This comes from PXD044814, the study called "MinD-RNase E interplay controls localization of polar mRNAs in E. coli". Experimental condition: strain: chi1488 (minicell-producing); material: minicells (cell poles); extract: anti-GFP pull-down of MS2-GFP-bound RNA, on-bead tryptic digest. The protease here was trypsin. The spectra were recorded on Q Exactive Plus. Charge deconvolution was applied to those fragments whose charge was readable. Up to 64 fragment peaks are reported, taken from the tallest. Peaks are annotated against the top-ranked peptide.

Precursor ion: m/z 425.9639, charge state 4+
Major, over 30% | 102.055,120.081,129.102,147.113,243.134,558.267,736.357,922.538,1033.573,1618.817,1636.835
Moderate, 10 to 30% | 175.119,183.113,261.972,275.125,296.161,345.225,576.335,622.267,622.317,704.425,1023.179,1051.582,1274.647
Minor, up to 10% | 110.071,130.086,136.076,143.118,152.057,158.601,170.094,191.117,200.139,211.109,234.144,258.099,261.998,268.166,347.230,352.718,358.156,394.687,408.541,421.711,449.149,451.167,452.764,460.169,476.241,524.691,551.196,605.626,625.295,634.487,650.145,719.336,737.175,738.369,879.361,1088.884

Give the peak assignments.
{"y(1)": 147.113, "y(2)": 234.144, "y(3)": 347.230, "y(5)": 576.335, "y(6)": 704.425, "y(6)^2+": 352.718, "y(8)": 922.538, "y(9)": 1051.582, "b(4)": 551.196, "y(1)-H2O": 129.102, "y(1)-NH3": 130.086, "y(8)-H2O^2+": 452.764, "y(9)-H2O": 1033.573, "prec-NH3^4+": 421.711, "Imm-E": 102.055, "Imm-F": 120.081}

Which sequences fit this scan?
M(+15.99)DKC(+57.02)VEAFKTQISK, probability 99%

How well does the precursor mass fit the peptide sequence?
theoretical_mz=425.9641; error=-0.5 ppm.

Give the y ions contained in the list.
y1, y2, y3, y5, y6, y8 and y9.

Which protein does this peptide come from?
Ribosome-recycling factor (frr, P0A807), residues 13 to 26.